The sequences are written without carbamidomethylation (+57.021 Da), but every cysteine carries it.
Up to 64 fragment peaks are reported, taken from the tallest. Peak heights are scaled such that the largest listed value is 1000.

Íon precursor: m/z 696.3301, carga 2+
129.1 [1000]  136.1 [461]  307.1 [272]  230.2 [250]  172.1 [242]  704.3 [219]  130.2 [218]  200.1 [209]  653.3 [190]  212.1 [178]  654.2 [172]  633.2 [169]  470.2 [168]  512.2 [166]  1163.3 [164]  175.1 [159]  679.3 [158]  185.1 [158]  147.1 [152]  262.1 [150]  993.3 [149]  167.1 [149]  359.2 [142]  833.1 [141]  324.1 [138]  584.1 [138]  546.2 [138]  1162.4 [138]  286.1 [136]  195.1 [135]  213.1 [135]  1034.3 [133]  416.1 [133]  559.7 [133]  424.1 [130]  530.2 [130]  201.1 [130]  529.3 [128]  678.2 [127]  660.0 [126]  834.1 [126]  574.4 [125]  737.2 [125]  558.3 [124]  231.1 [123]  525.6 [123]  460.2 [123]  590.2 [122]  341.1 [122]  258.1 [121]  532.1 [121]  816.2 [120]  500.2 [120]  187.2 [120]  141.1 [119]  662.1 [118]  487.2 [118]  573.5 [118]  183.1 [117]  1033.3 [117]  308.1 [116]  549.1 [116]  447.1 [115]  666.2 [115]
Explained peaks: 147.1 [y1 +K], 307.1 [y2 +C], 470.2 [y3 +Y], 633.2 [y4 +Y], 704.3 [y5 +A], 1162.4 [y9], 230.2 [b2 +TK], 359.2 [b3 +E], 460.2 [b4 +T], 129.1 [y1-H2O], 212.1 [b2-H2O], 136.1 [imm Y]
Call: TKETVEAYYCK - 99%
Modifications: only the fixed ones | Molecular formula: C61H94N14O21S | Share of listed intensity explained: 31% | Bond coverage: 8 of 10 | Precursor neutral mass: 1390.646 Da

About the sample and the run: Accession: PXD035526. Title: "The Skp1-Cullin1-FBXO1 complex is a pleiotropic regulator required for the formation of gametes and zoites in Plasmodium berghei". Sample origin: Plasmodium berghei anka. The study examines the role of the SKP1/Cullin1/FBXO1 E3 ubiquitin ligase complex across Plasmodium berghei development. These runs are anti-HA co-immunoprecipitations of HA-tagged complex components (for example RBX1, SKP1, FBXO1, FBXL2, CDPK1) from purified gametocytes or ookinetes, compared with untagged wild-type controls, to identify interacting proteins. Experimental condition: strain: ANKA; extract: anti-HA co-immunoprecipitation. Fragment m/z values are accurate only to about 0.5.